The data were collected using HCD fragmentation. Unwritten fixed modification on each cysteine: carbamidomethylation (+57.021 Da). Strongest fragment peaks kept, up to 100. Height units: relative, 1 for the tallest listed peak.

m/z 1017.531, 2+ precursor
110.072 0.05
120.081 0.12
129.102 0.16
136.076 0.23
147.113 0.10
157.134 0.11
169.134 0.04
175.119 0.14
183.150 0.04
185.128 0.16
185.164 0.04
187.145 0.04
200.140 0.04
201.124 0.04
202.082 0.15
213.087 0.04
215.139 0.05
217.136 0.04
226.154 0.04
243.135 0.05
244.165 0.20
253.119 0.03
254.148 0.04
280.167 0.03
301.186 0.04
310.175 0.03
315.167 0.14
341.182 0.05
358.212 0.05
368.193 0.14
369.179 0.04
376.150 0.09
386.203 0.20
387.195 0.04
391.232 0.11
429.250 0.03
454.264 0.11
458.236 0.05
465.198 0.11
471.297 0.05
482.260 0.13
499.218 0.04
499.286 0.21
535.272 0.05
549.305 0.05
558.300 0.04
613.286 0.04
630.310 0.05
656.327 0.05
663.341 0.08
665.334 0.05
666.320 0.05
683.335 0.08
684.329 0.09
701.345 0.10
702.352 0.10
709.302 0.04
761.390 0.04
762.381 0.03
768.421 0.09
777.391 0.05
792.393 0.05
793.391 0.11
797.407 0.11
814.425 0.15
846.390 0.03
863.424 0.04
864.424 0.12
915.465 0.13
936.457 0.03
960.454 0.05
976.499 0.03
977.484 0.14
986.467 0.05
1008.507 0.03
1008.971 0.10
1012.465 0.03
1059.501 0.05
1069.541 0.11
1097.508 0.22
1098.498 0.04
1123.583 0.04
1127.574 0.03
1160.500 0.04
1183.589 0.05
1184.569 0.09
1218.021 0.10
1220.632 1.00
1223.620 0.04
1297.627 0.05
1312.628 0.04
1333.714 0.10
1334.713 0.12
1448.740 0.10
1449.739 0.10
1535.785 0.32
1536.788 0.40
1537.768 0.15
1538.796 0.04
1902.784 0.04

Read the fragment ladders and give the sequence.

The precursor ion at m/z 1017.531 carries charge 2+, so its neutral mass is 2033.047 Da.

Here is the y series, read from the C-terminus and starting from water plus a proton (19.018):
y1 147.113: +128.095 = K
y2 244.165: +97.052 = P
y3 391.232: +147.067 = F
y5 549.305: +158.073 = possibly A + S, or G + T (order not shown)
y6 663.341: +114.036 = N
y7 792.393: +129.052 = E
y8 863.424: +71.031 = A
y9 976.499: +113.075 = L/I
y10 1123.583: +147.084 = F
y11 1220.632: +97.049 = P
y12 1333.714: +113.082 = L/I
y13 1448.740: +115.026 = D
y14 1535.785: +87.045 = S
MH+ exceeds the last y ion by 498.27, corresponding to residues not identified by this step

Here is the b series, read from the N-terminus and starting from a proton (1.007):
b2 185.128: +184.121 = possibly A + L/I (order not shown)
b4 386.203: +201.075 = possibly N + S (order not shown)
b5 499.286: +113.083 = L/I
b7 701.345: +202.059 = possibly A + M, or D + S (order not shown)
b8 814.425: +113.080 = L/I

Putting the steps together: (184.121 Da)(201.075 Da)LSDLPFLAEN(158.073 Da)FPK. This is not a full sequence. Mass does not tell L from I, so L stands for either.

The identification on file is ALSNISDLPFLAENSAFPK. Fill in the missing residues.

Gap 184.121 -> AL (184.121)
Gap 201.075 -> SN (201.075)
Gap 158.073 -> SA (158.069)
The whole peptide comes to 2033.047 Da, against 2033.047 measured.

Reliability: secure
Fragment matches: 1220.632 [y11], 1536.788 [y14+i], 1535.785 [y14], 499.286 [b5], 244.165 [y2], 386.203 [b4], 185.128 [b2], 129.102 [y1-H2O], 202.082 [internal-SN], 814.425 [b8], 368.193 [b4-H2O], 315.167 [internal-LSN], 482.260 [b5-NH3], 1334.713 [y12+i], 120.081 [F immonium], 391.232 [y3], 797.407 [b8-NH3], 157.134 [a2], 147.113 [y1], 1449.739 [y13+i], 1333.714 [y12], 1448.740 [y13], 701.345 [b7], 683.335 [b7-H2O], 663.341 [y6], 471.297 [internal-LPFL], 549.305 [y5], 792.393 [y7], 358.212 [internal-LPF], 1123.583 [y10], 226.154 [y2-H2O], 201.124 [internal-LS], 863.424 [y8], 254.148 [b3-H2O], 369.179 [b4-NH3], 846.390 [y8-NH3], 429.250 [internal-PFLA], 976.499 [y9]